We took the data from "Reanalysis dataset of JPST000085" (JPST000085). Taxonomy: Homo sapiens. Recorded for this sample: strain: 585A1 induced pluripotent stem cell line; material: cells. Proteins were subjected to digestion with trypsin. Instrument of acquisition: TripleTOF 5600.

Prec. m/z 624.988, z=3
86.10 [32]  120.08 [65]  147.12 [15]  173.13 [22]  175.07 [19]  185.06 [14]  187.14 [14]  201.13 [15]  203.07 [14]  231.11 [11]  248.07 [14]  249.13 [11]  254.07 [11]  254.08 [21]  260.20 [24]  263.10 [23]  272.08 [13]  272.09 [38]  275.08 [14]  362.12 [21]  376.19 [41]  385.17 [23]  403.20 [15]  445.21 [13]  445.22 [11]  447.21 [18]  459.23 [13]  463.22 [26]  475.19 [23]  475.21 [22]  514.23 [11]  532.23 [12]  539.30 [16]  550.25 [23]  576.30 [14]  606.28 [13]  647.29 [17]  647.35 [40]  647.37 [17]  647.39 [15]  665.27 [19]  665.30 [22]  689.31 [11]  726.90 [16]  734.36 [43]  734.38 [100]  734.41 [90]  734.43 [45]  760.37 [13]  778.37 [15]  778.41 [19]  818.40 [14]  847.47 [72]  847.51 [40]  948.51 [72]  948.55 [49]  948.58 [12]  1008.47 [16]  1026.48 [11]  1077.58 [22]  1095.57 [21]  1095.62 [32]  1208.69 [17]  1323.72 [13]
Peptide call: DSSLFDIFTLSC[Carbamidomethyl]NLLK, near certain
PTMs: carbamidomethylation on C12
Elemental formula: C84H133N19O27S
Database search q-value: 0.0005
Taxon: Homo sapiens
Neutral mass: 1871.942 Da
Residues the ladder does not order: D1-F5, C12-N13, L15-K16
Labelled peaks: [(86.10, "imm L/I"), (120.08, "imm F"), (175.07, "a2"), (185.06, "b2-18"), (187.14, "y3(2+)"), (248.07, "int. SC[Carbamidomethyl]"), (260.20, "y2"), (263.10, "int. FD"), (272.09, "b3-18"), (275.08, "int. C[Carbamidomethyl]N"), (385.17, "b4-18"), (463.22, "int. SLFD"), (475.19, "int. LSC[Carbamidomethyl]N"), (532.23, "b5-18"), (539.30, "y9-18(2+)"), (550.25, "b5"), (647.35, "y5"), (665.27, "b6"), (734.38, "y6"), (778.37, "b7"), (847.47, "y7"), (948.51, "y8"), (1008.47, "b9-18"), (1026.48, "b9"), (1077.58, "y9-18"), (1095.57, "y9"), (1208.69, "y10"), (1323.72, "y11")]